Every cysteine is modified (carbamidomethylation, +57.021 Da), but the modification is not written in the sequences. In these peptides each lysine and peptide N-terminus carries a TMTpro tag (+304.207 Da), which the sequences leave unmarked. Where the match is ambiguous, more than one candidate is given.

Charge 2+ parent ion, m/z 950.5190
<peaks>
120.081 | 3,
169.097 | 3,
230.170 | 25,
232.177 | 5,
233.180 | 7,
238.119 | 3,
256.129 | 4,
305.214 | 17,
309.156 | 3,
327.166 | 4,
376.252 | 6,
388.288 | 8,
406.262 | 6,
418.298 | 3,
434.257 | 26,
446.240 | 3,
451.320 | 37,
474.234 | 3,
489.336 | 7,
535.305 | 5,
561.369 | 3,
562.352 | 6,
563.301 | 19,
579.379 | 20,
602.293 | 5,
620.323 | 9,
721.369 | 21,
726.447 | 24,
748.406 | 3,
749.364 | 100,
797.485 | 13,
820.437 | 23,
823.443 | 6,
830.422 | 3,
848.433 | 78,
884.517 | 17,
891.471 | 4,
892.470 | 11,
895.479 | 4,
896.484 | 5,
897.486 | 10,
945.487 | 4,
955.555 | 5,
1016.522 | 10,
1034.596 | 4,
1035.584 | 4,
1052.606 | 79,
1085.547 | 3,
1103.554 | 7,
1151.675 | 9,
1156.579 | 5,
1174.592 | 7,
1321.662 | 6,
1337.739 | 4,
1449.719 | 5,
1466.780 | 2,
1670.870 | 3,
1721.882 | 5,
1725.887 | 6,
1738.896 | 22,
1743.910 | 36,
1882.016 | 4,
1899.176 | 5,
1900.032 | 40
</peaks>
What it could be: {"EEGEVPASAFQK": "99%"}
Mods: only the fixed ones
Chemical formula: C72[13C]14H136N16[15N]4O27
Cleavages seen: 11 of 11
Taxon: Homo sapiens
Neutral mass: 1899.023 Da
Labelled peaks:
  749.364 b4
  1052.606 y7
  848.433 b5
  1900.032 prec
  451.320 y1
  434.257 b1
  726.447 y3
  820.437 a5
  721.369 a4
  579.379 y2
  563.301 b2
  305.214 whole tag
  884.517 y5
  797.485 y4
  1016.522 b7
  620.323 b3
  1151.675 y8
  1103.554 b8
  1174.592 b9
  1321.662 b10
  406.262 a1
  562.352 y2-17
  1449.719 b11
  955.555 y6
  602.293 int. PASAFQ
  535.305 a2
  1156.579 b9-18
  1034.596 y7-18
  327.166 int. PASA
  1337.739 y10
  1035.584 y7-17
  256.129 int. PAS
  945.487 b6
  474.234 int. PASAF
  561.369 y2-18
  830.422 b5-18
  120.081 Imm-F
  169.097 int. PA
  238.119 int. PAS-18
  1085.547 b8-18
  1466.780 y11

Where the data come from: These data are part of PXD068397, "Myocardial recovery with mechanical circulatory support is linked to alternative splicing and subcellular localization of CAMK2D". The sample originates from Homo sapiens. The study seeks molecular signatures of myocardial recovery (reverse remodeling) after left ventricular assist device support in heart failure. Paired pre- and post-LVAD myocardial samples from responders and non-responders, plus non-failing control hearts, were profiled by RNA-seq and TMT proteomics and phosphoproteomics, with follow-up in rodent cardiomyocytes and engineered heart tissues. The protein sample was treated with trypsin for digestion. Tandem mass spectra were obtained on Q Exactive HF-X. Fragments with a clear isotope pattern were recalculated as singly charged ions.